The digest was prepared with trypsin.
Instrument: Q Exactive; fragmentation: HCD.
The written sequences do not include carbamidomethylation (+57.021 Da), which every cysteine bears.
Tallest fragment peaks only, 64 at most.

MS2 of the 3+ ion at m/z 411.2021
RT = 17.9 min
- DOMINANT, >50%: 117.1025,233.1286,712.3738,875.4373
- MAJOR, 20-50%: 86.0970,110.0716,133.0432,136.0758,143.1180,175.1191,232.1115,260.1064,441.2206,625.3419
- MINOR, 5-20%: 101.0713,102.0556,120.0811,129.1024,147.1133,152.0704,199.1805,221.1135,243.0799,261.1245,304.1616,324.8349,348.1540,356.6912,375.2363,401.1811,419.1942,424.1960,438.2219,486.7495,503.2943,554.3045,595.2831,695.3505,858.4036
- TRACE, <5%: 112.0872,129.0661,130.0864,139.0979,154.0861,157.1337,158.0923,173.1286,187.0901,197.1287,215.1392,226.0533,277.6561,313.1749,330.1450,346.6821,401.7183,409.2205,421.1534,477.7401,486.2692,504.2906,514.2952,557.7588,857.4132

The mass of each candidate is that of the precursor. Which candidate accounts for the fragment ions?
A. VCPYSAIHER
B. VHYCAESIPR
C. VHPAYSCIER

A (VCPYSAIHER). Count of matched b and y ions: 14 for A, 1 for B and 2 for C.

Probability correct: 0.99
Fragment annotation:
- 86.0970: imm(L/I)
- 102.0556: imm(E)
- 110.0716: imm(H)
- 112.0872: imm(R-NH3)
- 133.0432: imm(C(cam))
- 136.0758: imm(Y)
- 158.0923: y1-NH3
- 175.1191: y1
- 221.1135: y3 2+
- 232.1115: a2
- 233.1286: PY-CO internal
- 260.1064: b2
- 261.1245: PY internal
- 277.6561: y4 2+
- 304.1616: y2
- 313.1749: y5 2+
- 324.8349: y8 3+
- 330.1450: PYS-H2O internal
- 348.1540: PYS internal
- 356.6912: y6 2+
- 409.2205: SAIH internal
- 419.1942: PYSA internal
- 421.1534: CPY internal
- 424.1960: y3-NH3
- 438.2219: y7 2+
- 441.2206: y3
- 477.7401: y8-H2O 2+
- 486.7495: y8 2+
- 554.3045: y4
- 557.7588: y9-H2O 2+
- 625.3419: y5
- 695.3505: y6-NH3
- 712.3738: y6
- 858.4036: y7-NH3
- 875.4373: y7